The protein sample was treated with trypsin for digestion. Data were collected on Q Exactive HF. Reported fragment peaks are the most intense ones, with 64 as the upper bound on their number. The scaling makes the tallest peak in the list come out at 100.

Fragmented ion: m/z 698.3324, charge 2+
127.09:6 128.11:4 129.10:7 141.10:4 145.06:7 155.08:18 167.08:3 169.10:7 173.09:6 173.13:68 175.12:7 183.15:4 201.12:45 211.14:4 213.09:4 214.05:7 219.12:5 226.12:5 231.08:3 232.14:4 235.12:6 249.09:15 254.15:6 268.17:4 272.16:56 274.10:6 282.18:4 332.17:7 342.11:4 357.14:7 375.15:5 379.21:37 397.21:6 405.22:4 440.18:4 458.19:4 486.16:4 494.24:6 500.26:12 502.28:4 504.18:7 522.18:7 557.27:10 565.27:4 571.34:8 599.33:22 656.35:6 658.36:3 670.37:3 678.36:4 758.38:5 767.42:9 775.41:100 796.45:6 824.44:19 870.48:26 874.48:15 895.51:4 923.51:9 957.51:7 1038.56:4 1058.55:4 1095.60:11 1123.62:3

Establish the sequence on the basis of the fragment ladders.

The precursor m/z of 698.3324 at charge 2+ translates to a neutral mass of 1394.650 Da.

y ions: C-terminus first, starting mass water plus a proton (19.018):
y1 175.12: +156.10 = R
y2 232.14: +57.02 = G
y3 379.21: +147.07 = F
y4 494.24: +115.03 = D
y5 565.27: +71.03 = A
y6 678.36: +113.09 = L/I
y7 775.41: +97.05 = P
y8 874.48: +99.07 = V
End of the y ladder to MH+: 521.18 = an unresolved gap

With a proton (1.007) as the starting point, the b ladder from the N-terminus reads:
b2 145.06: +144.05 = maybe G + S; order not shown
b3 274.10: +129.04 = E
b4 375.15: +101.05 = T
b5 522.18: +147.03 = M(+15.99)

Reading, N- to C-terminus: (144.05 Da)ETM(ox)VPLADFGR (unresolved stretches are given as masses). Leu and Ile weigh the same, so both are written L.

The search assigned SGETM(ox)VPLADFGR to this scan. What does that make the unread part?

SG accounts for the 144.05 gap (calc. 144.053).
Calculated mass 1394.650 Da; observed 1394.650 Da.

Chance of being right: 99%
Fragment annotation: b2 = 145.06 | y1 = 175.12 | y2 = 232.14 | b3 = 274.10 | internal PLA = 282.18 | b4-H2O = 357.14 | b4 = 375.15 | y3 = 379.21 | internal PLAD = 397.21 | b5-CH4SO = 458.19 | y4 = 494.24 | b5-H2O = 504.18 | b5 = 522.18 | y5 = 565.27 | y6 = 678.36 | y7-NH3 = 758.38 | y7 = 775.41 | y8 = 874.48